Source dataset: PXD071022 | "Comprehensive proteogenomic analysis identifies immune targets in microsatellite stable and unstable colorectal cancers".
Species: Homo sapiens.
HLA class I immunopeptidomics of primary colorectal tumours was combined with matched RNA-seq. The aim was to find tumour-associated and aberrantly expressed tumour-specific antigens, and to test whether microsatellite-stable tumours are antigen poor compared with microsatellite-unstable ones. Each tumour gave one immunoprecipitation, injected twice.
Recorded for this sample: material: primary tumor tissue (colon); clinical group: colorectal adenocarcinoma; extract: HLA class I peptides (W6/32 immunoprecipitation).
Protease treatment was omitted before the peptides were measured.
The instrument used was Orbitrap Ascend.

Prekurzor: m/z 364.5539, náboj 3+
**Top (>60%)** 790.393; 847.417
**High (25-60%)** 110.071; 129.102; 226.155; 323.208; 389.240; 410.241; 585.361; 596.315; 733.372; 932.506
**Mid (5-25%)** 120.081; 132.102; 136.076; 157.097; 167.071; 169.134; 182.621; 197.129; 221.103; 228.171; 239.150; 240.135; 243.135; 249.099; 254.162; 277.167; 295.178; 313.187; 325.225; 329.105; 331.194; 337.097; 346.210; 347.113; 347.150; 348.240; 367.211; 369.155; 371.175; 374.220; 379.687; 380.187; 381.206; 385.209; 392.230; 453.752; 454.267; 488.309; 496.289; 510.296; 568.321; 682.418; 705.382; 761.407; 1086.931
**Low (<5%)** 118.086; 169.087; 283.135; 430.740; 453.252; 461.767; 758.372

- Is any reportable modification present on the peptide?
  Negative.

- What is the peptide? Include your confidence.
  KPSPPPVKEL
Conf.: 99%

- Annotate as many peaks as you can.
  132.102 (y1); 157.097 (b3 2+); 226.155 (b2); 243.135 (y2-H2O); 295.178 (b3-H2O); 313.187 (b3); 325.225 (PVK internal); 389.240 (y3); 392.230 (b4-H2O); 410.241 (b4); 454.267 (PVKE internal); 488.309 (y4); 585.361 (y5); 682.418 (y6)